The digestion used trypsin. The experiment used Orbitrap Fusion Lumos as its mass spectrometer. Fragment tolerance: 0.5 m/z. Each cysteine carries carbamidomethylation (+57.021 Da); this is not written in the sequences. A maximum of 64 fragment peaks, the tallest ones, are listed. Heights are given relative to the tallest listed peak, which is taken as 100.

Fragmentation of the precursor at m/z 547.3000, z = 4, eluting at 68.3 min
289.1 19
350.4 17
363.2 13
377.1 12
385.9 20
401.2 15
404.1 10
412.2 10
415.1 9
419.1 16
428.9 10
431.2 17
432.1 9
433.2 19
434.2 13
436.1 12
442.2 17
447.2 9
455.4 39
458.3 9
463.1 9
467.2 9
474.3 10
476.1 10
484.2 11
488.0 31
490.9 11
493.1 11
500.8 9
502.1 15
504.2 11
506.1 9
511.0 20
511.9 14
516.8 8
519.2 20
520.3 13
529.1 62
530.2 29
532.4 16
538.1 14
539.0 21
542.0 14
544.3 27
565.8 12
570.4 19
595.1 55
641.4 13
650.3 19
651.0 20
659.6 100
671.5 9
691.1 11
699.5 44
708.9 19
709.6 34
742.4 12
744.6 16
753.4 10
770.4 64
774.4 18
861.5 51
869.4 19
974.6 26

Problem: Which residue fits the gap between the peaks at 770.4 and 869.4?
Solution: Here the gap is 99.0, a match for valine (V) with its residue mass of 99.1.

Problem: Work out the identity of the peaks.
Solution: y4 (532.4), y6 (774.4), y7 (861.5), y8 (974.6), y8(2+) (488.0), y9(2+) (544.3), y10(2+) (595.1), y11(2+) (659.6), y12(2+) (708.9), y13(2+) (744.6), b4 (442.2), b5 (570.4), b6 (699.5), b7 (770.4), b7(2+) (385.9), b8 (869.4), a7 (742.4)

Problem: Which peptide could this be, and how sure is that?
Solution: DGRLQEAVETLLSLEKQTR
Conf.: 0.99